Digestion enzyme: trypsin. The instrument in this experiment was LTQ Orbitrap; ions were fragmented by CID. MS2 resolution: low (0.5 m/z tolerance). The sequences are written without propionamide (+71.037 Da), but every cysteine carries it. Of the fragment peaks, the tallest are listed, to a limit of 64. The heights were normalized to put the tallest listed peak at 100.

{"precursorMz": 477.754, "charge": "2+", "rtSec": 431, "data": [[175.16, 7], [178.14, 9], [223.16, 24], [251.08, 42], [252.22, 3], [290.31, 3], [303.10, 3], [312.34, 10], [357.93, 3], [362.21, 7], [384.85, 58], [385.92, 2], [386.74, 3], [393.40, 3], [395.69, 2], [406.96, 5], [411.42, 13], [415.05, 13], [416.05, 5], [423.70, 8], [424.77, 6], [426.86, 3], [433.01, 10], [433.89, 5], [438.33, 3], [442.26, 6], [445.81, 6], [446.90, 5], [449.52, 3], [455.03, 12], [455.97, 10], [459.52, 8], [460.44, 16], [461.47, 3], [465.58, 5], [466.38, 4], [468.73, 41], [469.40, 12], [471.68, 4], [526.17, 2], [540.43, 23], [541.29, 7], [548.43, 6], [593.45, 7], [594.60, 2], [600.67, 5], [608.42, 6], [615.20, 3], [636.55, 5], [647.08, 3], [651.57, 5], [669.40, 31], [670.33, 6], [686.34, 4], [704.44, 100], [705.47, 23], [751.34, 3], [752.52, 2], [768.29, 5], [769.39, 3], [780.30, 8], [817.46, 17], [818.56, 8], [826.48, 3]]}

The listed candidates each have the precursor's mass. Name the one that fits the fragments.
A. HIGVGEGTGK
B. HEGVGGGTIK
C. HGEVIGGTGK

Option: A; peptide: HIGVGEGTGK.

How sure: 99%
Peak annotations:
223.16: a2
251.08: b2
290.31: b3-H2O
362.21: y4
468.73: prec-H2O^2+
548.43: y6
593.45: b6
594.60: b6 isotope
686.34: y8-H2O
704.44: y8
705.47: y8 isotope
751.34: b8
817.46: y9
818.56: y9 isotope